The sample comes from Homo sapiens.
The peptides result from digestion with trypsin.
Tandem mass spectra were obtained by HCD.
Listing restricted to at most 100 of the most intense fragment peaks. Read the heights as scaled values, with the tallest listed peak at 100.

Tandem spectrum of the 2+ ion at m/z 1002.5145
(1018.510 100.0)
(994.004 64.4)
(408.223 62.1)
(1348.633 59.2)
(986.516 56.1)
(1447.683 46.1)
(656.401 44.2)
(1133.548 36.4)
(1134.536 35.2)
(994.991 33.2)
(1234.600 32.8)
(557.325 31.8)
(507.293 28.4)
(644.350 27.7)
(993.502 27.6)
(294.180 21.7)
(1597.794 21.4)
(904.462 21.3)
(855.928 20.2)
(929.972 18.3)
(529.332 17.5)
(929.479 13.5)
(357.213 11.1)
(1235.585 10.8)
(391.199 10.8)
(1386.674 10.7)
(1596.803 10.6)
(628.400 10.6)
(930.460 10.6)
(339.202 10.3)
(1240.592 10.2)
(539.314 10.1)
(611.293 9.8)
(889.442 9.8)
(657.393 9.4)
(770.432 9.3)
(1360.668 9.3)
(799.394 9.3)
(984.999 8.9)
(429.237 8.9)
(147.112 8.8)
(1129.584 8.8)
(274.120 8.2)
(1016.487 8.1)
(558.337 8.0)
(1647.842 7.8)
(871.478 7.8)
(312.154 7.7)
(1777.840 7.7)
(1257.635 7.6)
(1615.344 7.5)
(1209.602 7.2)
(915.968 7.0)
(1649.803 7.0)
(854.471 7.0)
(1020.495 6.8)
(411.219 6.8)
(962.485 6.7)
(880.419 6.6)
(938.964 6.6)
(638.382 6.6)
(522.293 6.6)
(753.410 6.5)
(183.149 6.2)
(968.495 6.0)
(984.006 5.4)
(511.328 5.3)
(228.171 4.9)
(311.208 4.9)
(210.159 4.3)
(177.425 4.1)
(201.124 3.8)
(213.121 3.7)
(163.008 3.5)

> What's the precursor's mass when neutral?
Evaluating 2 × (m/z − 1.00728) gives 2003.014 Da.

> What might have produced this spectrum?
KVESLVNTN[Deamidated]GGPYHVNFK
Probability: 99%

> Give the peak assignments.
  147.112 y(1)
  201.124 int SL
  210.159 b(2)-H2O
  228.171 b(2)
  294.180 y(2)
  339.202 b(3)-H2O
  357.213 b(3)
  391.199 y(3)-NH3
  408.223 y(3)
  429.237 int VESL
  507.293 y(4)
  529.332 a(5)
  539.314 b(5)-H2O
  557.325 b(5)
  611.293 int PYHVN
  628.400 a(6)
  638.382 b(6)-H2O
  644.350 y(5)
  656.401 b(6)
  753.410 b(7)-NH3
  770.432 b(7)
  854.471 b(8)-NH3
  855.928 b(16)(2+)
  871.478 b(8)
  880.419 y(16)-NH3(2+)
  904.462 y(7)
  929.479 b(17)(2+)
  929.972 b(17)(2+)+i
  968.495 b(9)-H2O
  986.516 b(9)
  993.502 p-H2O(2+)
  994.004 p-NH3(2+)
  1018.510 y(9)
  1133.548 y(10)
  1234.600 y(11)
  1348.633 y(12)
  1360.668 b(13)
  1447.683 y(13)
  1596.803 b(15)
  1647.842 y(15)

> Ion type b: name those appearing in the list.
b2, b3, b5, b6, b7, b8, b9, b13, b15, b16 and b17.